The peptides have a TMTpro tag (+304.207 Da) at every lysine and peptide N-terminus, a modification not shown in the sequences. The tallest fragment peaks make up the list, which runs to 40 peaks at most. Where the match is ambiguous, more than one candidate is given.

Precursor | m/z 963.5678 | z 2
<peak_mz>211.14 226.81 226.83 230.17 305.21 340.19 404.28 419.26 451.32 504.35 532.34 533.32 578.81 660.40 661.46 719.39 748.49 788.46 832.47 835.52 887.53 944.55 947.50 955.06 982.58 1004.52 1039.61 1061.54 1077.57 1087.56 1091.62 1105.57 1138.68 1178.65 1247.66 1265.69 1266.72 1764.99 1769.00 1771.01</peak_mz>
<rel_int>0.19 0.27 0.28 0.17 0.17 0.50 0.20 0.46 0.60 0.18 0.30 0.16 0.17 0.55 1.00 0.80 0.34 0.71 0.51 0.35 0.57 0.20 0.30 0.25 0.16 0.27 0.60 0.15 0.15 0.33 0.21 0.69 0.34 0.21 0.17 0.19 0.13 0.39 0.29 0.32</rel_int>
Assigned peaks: 451.32 = y1 +K, 661.46 = y3 +PL, 748.49 = y4 +S, 835.52 = y5 +S, 982.58 = y6 +F, 1039.61 = y7 +G, 1138.68 = y8 +V, 419.26 = b1 +N, 532.34 = b2 +L, 660.40 = b3 +Q, 788.46 = b4 +Q, 887.53 = b5 +V, 944.55 = b6 +G, 1091.62 = b7 +F, 1178.65 = b8 +S, 1265.69 = b9 +S, 1247.66 = b9-H2O, 504.35 = a2, 955.06 = precursor-NH3++, 211.14 = PL internal, 305.21 = cleaved tag
ID: NLQQVGFSSPLK [confident]
Chemical formula: C75[13C]14H146N18[15N]4O24 | Intensity explained: 56% | Bonds covered: 10 of 11 | Species: Bdellovibrio bacteriovorus | Precursor neutral mass: 1925.121 Da | Order taken from the database: P10-L11

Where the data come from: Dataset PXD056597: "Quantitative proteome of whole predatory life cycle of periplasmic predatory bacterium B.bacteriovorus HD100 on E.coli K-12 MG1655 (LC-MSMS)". Sample source (organism): Bdellovibrio bacteriovorus HD100. Conditions of this sample: strain: HD100 and K-12 MG1655; material: cell pellet; genotype: wild type; medium: Ca/HEPES buffer. The proteins underwent trypsin digestion. Data were collected on Orbitrap Fusion Lumos.